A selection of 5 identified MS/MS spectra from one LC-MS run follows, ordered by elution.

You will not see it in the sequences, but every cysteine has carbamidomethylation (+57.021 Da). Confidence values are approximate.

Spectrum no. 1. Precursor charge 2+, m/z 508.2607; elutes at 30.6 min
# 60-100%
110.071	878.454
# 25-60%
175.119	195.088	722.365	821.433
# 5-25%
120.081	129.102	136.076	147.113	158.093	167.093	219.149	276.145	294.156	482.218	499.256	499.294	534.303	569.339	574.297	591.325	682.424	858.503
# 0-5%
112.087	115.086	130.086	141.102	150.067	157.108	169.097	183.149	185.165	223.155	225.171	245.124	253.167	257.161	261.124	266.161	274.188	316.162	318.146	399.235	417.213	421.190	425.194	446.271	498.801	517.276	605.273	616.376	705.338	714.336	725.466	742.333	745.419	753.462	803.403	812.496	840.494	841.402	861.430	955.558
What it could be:
#1 HGVMGPYVR (confident)
Assigned peaks: 110.07 is imm. H | 112.09 is imm. R-NH3 | 136.08 is imm. Y | 157.11 is y(1)-H2O | 158.09 is y(1)-NH3 | 167.09 is a(2) | 175.12 is y(1) | 195.09 is b(2) | 257.16 is y(2)-NH3 | 261.12 is internal-PY | 266.16 is a(3) | 274.19 is y(2) | 276.15 is b(3)-H2O | 294.16 is b(3) | 318.15 is internal-GPY | 417.21 is internal-GPYV | 425.19 is b(4) | 482.22 is b(5) | 499.26 is p-H2O 2+ | 517.28 is y(4)-NH3 | 534.30 is y(4) | 574.30 is y(5)-NH3 | 591.33 is y(5) | 705.34 is y(6)-NH3 | 714.34 is a(7) | 722.37 is y(6) | 742.33 is b(7) | 821.43 is y(7) | 841.40 is b(8) | 861.43 is y(8)-NH3 | 878.45 is y(8)

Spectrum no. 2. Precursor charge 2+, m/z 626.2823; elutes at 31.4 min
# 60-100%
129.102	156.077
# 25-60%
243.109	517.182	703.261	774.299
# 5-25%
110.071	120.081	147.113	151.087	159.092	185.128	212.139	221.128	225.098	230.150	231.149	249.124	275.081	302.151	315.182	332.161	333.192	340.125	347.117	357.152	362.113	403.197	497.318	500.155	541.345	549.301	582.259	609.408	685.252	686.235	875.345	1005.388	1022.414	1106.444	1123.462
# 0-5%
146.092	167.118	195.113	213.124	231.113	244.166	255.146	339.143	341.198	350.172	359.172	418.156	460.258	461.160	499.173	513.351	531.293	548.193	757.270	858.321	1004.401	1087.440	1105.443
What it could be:
#1 KTFTAWCNSH (confident)
Assigned peaks: 110.07 is imm. H | 120.08 is imm. F | 156.08 is y(1) | 159.09 is imm. W | 212.14 is b(2)-H2O | 213.12 is b(2)-NH3 | 221.13 is internal-TF-CO | 225.10 is y(2)-H2O | 230.15 is b(2) | 231.11 is internal-TF-H2O | 243.11 is y(2) | 249.12 is internal-TF | 275.08 is internal-CN | 332.16 is internal-TFT-H2O | 339.14 is y(3)-H2O | 340.13 is y(3)-NH3 | 347.12 is internal-WC | 350.17 is internal-TFT | 357.15 is y(3) | 359.17 is internal-TAW | 362.11 is internal-CNS | 418.16 is internal-AWC | 460.26 is b(4)-H2O | 461.16 is internal-WCN | 499.17 is y(4)-H2O | 500.16 is y(4)-NH3 | 517.18 is y(4) | 531.29 is b(5)-H2O | 548.19 is internal-WCNS | 549.30 is b(5) | 685.25 is y(5)-H2O | 686.24 is y(5)-NH3 | 703.26 is y(5) | 757.27 is y(6)-NH3 | 774.30 is y(6) | 858.32 is y(7)-NH3 | 875.35 is y(7) | 1004.40 is y(8)-H2O | 1005.39 is y(8)-NH3 | 1022.41 is y(8) | 1105.44 is y(9)-H2O | 1106.44 is y(9)-NH3 | 1123.46 is y(9)

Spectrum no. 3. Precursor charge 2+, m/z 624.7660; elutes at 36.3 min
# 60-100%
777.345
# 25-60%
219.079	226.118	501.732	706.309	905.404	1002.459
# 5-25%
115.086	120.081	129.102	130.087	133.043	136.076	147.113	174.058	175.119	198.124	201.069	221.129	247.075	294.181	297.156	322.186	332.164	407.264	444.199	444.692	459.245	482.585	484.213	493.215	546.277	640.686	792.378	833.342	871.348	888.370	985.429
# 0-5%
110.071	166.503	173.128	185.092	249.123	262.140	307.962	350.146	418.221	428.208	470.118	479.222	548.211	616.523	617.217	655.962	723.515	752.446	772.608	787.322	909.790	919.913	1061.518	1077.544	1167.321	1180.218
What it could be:
#1 MDPQACSHFR (confident)
Assigned peaks: 110.07 is imm. H | 120.08 is imm. F | 133.04 is imm. C(cam) | 175.12 is y(1) | 198.12 is internal-PQ-CO | 219.08 is a(2) | 226.12 is internal-PQ | 247.08 is b(2) | 297.16 is internal-PQA | 322.19 is y(2) | 444.20 is y(7)-H2O 2+ | 444.69 is y(7)-NH3 2+ | 459.25 is y(3) | 493.22 is y(8)-NH3 2+ | 501.73 is y(8) 2+ | 546.28 is y(4) | 706.31 is y(5) | 777.35 is y(6) | 888.37 is y(7)-NH3 | 905.40 is y(7) | 985.43 is y(8)-NH3 | 1002.46 is y(8)

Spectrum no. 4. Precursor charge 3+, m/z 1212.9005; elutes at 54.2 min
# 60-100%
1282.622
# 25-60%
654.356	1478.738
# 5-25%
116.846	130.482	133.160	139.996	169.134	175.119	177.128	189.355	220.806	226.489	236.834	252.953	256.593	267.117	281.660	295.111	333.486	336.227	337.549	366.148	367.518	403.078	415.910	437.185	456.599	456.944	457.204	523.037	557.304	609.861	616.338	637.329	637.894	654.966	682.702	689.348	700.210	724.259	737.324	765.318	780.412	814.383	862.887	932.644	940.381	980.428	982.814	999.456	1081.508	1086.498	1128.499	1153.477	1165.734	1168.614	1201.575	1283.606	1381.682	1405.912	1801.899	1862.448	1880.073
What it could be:
#1 YMAAPSSGQIYGSGPQGYNTQPVPVSGQCPPPSTR (fairly confident)
Assigned peaks: 175.12 is y(1) | 267.12 is a(2) | 295.11 is b(2) | 366.15 is b(3) | 437.19 is b(4) | 457.20 is internal-PSSGQ | 557.30 is y(5) | 637.33 is y(6)-NH3 | 654.36 is y(6) | 737.32 is a(8) | 765.32 is b(8) | 814.38 is y(7) | 999.46 is y(9) | 1086.50 is y(10) | 1282.62 is y(12) | 1381.68 is y(13) | 1478.74 is y(14)

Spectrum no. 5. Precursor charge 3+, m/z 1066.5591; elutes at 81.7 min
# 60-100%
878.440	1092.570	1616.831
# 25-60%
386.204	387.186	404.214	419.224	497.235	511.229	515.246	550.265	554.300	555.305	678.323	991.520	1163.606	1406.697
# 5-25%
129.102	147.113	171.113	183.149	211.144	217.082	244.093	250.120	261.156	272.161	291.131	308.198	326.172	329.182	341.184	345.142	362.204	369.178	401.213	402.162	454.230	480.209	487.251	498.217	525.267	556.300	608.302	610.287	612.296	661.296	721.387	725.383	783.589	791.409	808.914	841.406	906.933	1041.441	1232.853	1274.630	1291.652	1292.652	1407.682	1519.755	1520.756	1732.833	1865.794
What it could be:
#1 RRHLYDPKLGTDQPLDQATISLQMGTNK picked at isotope +1 (fairly confident)
Assigned peaks: 129.10 is y(1)-H2O | 147.11 is y(1) | 171.11 is internal-LG | 183.15 is internal-PL-CO | 211.14 is internal-PL | 217.08 is internal-TD | 244.09 is internal-DQ | 261.16 is y(2) | 272.16 is internal-LGT | 326.17 is internal-PLD | 329.18 is internal-SLQ | 341.18 is internal-DPK | 345.14 is internal-TDQ | 362.20 is y(3) | 387.19 is internal-LGTD | 401.21 is y(4)-H2O | 402.16 is internal-GTDQ | 419.22 is y(4) | 454.23 is internal-DQPL | 487.25 is y(9)-H2O 2+ | 525.27 is internal-PLDQA | 550.27 is y(5) | 661.30 is y(6)-NH3 | 678.32 is y(6) | 791.41 is y(7) | 808.91 is y(15) 2+ | 878.44 is y(8) | 991.52 is y(9) | 1092.57 is y(10) | 1163.61 is y(11) | 1274.63 is y(12)-NH3 | 1291.65 is y(12) | 1292.65 is y(12) isotope | 1406.70 is y(13) | 1519.76 is y(14) | 1520.76 is y(27) 2+ | 1616.83 is y(15)

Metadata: The sample comes from Homo sapiens. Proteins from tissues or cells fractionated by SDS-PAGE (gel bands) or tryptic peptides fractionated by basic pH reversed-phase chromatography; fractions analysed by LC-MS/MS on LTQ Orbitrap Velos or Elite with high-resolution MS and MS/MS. The experiment used HCD for fragmentation.